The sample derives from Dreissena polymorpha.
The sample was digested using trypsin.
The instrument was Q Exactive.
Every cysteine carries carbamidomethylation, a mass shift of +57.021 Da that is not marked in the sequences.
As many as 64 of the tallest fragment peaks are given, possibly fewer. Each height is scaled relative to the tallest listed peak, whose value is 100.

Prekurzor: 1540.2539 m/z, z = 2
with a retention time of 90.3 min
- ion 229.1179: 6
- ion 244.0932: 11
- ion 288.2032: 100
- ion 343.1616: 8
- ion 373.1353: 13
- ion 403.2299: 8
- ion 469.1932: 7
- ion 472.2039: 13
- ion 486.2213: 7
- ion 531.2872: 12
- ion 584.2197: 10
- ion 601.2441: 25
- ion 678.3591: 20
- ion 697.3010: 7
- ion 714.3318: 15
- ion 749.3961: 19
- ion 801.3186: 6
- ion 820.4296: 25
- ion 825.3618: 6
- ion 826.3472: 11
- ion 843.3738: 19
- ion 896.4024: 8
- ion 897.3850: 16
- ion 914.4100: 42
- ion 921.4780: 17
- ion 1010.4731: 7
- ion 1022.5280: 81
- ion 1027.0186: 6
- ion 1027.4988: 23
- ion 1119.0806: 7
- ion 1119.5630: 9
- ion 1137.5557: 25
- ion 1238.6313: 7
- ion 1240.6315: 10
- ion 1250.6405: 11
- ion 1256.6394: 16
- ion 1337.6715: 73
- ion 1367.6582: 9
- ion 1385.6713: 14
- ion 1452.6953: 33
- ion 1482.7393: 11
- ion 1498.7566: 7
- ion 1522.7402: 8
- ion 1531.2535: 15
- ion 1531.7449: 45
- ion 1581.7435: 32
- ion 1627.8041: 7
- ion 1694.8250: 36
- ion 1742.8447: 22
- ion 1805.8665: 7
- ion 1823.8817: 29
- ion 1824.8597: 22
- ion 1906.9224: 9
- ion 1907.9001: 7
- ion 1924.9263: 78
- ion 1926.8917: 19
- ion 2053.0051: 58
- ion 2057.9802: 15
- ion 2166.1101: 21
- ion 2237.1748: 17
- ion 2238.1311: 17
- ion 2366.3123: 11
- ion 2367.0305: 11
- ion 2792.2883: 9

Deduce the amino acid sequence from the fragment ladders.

Charge 2+ and m/z 1540.2539 put the neutral mass of the precursor at 3078.493 Da.

Start at 19.018 (water plus a proton) and follow the y series from the C-terminus:
y2 288.2032: +269.1854 = maybe L/I + R; order not shown
y3 403.2299: +115.0267 = D
y4 531.2872: +128.0573 = Q
y5 678.3591: +147.0719 = F
y6 749.3961: +71.0370 = A
y7 820.4296: +71.0335 = A
y8 921.4780: +101.0484 = T
y9 1022.5280: +101.0500 = T
y10 1137.5557: +115.0277 = D
y11 1250.6405: +113.0848 = L/I
y12 1337.6715: +87.0310 = S
y13 1452.6953: +115.0238 = D
y14 1581.7435: +129.0482 = E
y15 1694.8250: +113.0815 = L/I
y16 1823.8817: +129.0567 = E
y17 1924.9263: +101.0446 = T
y18 2053.0051: +128.0788 = K
Remainder from the last y ion to MH+: 1026.50 = an unassigned stretch

The b series goes from the N-terminus, and its starting value is a proton (1.007):
b2 229.1179: +228.1106 = maybe D + L/I, or E + V, or M + P; order not shown
b3 343.1616: +114.0437 = N
b4 472.2039: +129.0423 = E
b5 601.2441: +129.0402 = E
b6 714.3318: +113.0877 = L/I
b7 843.3738: +129.0420 = E
b8 914.4100: +71.0362 = A
b9 1027.4988: +113.0888 = L/I
b11 1256.6394: +229.1406 = maybe K + T; order not shown
b12 1385.6713: +129.0319 = E
b13 1498.7566: +113.0853 = L/I
b14 1627.8041: +129.0475 = E
b15 1742.8447: +115.0406 = D
b(n) 2057.9802: +315.1355 = maybe E + W; order not shown
b(n) 2792.2883: +734.3081 = an unassigned stretch
MH+ minus water minus the last b ion: 269.20 = maybe L/I + R; order not shown

The steps fix [228.1106 Da]NEELEALKTELEDSLDTTAAFQD[269.1854 Da], where a mass stands for residues that they leave open. I and L are not distinguished.

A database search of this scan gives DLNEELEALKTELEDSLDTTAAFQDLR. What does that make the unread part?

The gap of 228.1106 is DL, calculated 228.111.
The gap of 269.1854 is LR, calculated 269.185.
The peptide's calculated mass is 3078.488 Da.

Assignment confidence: secure
Ion assignments:
229.1179 → b2
244.0932 → int NE
288.2032 → y2
343.1616 → b3
373.1353 → int NEE
403.2299 → y3
472.2039 → b4
486.2213 → int LNEE
531.2872 → y4
584.2197 → b5-NH3
601.2441 → b5
678.3591 → y5
697.3010 → b6-NH3
714.3318 → b6
749.3961 → y6
820.4296 → y7
825.3618 → b7-H2O
826.3472 → b7-NH3
843.3738 → b7
896.4024 → b8-H2O
897.3850 → b8-NH3
914.4100 → b8
921.4780 → y8
1010.4731 → b9-NH3
1022.5280 → y9
1027.0186 → y18++
1027.4988 → b9
1119.0806 → y20++
1137.5557 → y10
1238.6313 → b11-H2O
1250.6405 → y11
1256.6394 → b11
1337.6715 → y12
1367.6582 → b12-H2O
1385.6713 → b12
1452.6953 → y13
1482.7393 → y26++
1498.7566 → b13
1531.2535 → precursor-H2O++
1531.7449 → precursor-NH3++
1581.7435 → y14
1627.8041 → b14
1694.8250 → y15
1742.8447 → b15
1805.8665 → y16-H2O
1823.8817 → y16
1906.9224 → y17-H2O
1907.9001 → y17-NH3
1924.9263 → y17
2053.0051 → y18
2057.9802 → b18
2166.1101 → y19
2792.2883 → b25